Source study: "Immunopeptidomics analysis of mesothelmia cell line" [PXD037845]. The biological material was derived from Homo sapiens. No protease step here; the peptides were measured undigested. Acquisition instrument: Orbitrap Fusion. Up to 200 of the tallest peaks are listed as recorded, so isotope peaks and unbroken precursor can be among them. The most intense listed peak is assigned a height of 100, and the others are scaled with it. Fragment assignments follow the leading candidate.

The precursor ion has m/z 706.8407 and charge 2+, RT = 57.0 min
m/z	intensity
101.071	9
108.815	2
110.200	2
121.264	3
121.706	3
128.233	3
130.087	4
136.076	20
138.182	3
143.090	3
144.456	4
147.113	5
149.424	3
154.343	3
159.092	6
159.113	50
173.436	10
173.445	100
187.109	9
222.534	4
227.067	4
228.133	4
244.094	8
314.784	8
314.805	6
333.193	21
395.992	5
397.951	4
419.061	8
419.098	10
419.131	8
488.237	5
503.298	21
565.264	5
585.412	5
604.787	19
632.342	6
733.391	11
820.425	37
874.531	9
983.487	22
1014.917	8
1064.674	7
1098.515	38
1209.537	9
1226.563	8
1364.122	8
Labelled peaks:
a2	159.11
y9	1098.52
y7	820.43
y8	983.49
y2	333.19
y4	503.30
imm. Y	136.08
y10-H2O^2+	604.79
y6	733.39
b2	187.11
imm. Q	101.07
y10-NH3	1209.54
int QD	244.09
y10	1226.56
imm. W	159.09
y5	632.34
y1	147.11
int VQ	228.13
y1-NH3	130.09
Top candidate: SVQDYSTEGLWK 0.99
Mods: none
Chemical formula: C63H93N15O22
Explained intensity: 56%
Protein match: Dystonin (DST, Q03001)
Location: 5637-5648
Organism: Homo sapiens
Observed mass: 1411.667 Da
Order not fixed by the main ion series: S1-V2, G9-L10